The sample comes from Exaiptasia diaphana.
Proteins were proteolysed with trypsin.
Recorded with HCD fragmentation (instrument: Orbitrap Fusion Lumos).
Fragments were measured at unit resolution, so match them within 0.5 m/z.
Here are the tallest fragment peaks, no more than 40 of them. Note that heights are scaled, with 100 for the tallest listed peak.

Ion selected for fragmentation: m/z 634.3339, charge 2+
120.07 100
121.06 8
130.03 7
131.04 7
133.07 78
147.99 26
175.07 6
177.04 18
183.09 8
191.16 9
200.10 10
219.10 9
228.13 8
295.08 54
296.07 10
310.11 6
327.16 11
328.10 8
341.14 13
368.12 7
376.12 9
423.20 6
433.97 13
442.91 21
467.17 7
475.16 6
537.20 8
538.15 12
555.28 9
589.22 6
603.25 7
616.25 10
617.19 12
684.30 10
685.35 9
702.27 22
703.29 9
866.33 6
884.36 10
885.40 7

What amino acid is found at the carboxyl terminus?
Glutamate (E)

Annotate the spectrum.
147.99: y1, 295.08: y2, 228.13: b2, 327.16: b3, 555.28: b5, 702.27: b6, 130.03: y1-18, 131.04: y1-17, 310.11: b3-17, 423.20: b4-17, 537.20: b5-18, 684.30: b6-18, 884.36: b8-18, 200.10: a2, 120.07: immonium F, 703.29: b6 M+1

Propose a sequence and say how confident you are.
QVVIDFLSAFE
Conf.: 0.99

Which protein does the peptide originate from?
ATP synthase subunit alpha (A0A913X1G2), residues 544 to 554.